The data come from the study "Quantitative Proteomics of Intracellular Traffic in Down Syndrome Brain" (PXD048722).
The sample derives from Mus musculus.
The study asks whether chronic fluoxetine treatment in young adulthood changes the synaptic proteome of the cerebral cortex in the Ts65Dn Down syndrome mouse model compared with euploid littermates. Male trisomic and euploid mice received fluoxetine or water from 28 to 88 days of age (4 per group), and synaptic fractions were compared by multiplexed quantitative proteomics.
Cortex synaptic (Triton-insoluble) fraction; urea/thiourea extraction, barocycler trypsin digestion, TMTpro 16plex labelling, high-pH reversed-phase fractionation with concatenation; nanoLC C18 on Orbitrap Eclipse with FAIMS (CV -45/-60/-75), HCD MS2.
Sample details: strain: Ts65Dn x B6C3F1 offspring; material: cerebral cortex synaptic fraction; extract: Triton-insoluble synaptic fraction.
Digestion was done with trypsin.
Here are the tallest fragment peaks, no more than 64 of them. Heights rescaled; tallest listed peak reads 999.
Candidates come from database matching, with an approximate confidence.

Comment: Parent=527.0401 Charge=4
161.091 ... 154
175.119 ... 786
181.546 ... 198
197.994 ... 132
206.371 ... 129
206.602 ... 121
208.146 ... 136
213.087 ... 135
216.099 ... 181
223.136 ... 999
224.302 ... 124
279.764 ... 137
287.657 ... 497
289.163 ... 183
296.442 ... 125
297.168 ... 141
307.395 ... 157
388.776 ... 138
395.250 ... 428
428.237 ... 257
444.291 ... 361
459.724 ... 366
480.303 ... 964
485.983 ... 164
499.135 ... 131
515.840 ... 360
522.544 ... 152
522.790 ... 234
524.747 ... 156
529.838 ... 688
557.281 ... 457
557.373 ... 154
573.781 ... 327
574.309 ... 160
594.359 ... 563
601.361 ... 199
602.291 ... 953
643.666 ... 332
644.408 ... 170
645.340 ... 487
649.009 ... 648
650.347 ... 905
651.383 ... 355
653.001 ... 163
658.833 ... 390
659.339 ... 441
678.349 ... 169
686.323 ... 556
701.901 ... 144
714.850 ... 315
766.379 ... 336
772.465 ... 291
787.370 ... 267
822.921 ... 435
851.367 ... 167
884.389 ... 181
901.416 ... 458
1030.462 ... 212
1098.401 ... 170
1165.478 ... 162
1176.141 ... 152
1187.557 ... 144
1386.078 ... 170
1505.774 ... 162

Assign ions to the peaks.
175.12: y1
216.10: internal SQ
223.14: y3²⁺
287.66: y4²⁺
395.25: b4²⁺
428.24: y3-NH3
459.72: y7²⁺
480.30: b6²⁺
522.54: prec-H2O⁴⁺
522.79: prec-NH3⁴⁺
529.84: b7²⁺
557.28: y4-NH3
557.37: b2-NH3
573.78: y9²⁺
574.31: y4
594.36: b8²⁺
602.29: y10²⁺
644.41: b3-NH3
651.38: b9²⁺
658.83: y11²⁺
659.34: y11²⁺ isotope
686.32: y5-NH3
701.90: b10²⁺
766.38: y13²⁺
772.47: b4-NH3
787.37: y6-NH3
822.92: y14²⁺
901.42: y7-NH3
1030.46: y8-NH3

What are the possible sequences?
(tmtpro)-RLSQIGVENTEENRR
Estimated confidence: 99%

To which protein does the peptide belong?
Fructose-bisphosphate aldolase C (Aldoc, P05063), residues 43 to 57.

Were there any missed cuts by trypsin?
The number of missed sites is 2: after R1 and R14.